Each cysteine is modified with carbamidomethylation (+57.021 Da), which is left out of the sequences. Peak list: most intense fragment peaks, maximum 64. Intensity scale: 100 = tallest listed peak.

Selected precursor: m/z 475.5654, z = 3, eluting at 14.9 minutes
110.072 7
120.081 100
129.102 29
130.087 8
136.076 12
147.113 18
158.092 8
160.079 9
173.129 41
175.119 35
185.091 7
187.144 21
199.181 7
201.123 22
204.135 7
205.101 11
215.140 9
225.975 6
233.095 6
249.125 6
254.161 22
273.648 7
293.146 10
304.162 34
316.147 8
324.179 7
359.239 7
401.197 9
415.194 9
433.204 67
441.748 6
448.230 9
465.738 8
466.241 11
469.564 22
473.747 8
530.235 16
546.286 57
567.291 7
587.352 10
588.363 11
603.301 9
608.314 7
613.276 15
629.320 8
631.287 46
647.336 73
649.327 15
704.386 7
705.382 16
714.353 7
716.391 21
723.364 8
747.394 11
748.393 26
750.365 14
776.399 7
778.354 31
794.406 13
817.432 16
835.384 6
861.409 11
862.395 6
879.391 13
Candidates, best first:
1. RPM[Oxidation]ETFTIEER | high
Molecular formula: C60H97N17O21S | Calculated monoisotopic mass: 1423.6766 Da | Precursor mass error: -1.5 ppm | Bonds covered: 9 of 10 | Measured neutral mass: 1423.674 Da
Ions assigned: F immonium = 120.081, y1-NH3 = 158.092, y1 = 175.119, internal TI-CO = 187.144, internal TI = 215.140, internal TF = 249.125, b2 = 254.161, y4(2+) = 273.648, y2 = 304.162, b5(2+) = 316.147, b3 = 401.197, y3-H2O = 415.194, y3 = 433.204, y7(2+) = 448.230, b4-CH4SO = 466.241, precursor-H2O(3+) = 469.564, b4 = 530.235, y4 = 546.286, b5-CH4SO = 567.291, b5-H2O = 613.276, y5-H2O = 629.320, b5 = 631.287, y5 = 647.336, b6-CH4SO = 714.353, a6 = 750.365, y6-H2O = 776.399, b6 = 778.354, y6 = 794.406

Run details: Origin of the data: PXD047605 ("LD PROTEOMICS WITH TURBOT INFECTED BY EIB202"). The origin of the sample is Scophthalmus maximus. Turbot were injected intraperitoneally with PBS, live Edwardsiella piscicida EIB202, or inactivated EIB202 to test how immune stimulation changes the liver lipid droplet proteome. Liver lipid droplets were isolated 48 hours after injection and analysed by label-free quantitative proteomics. The sample: material: liver lipid droplets; time: 48 hours post-injection; treatment: PBS injection (control). Proteins were digested with trypsin. Fragment spectra were generated by HCD and measured on Q Exactive HF.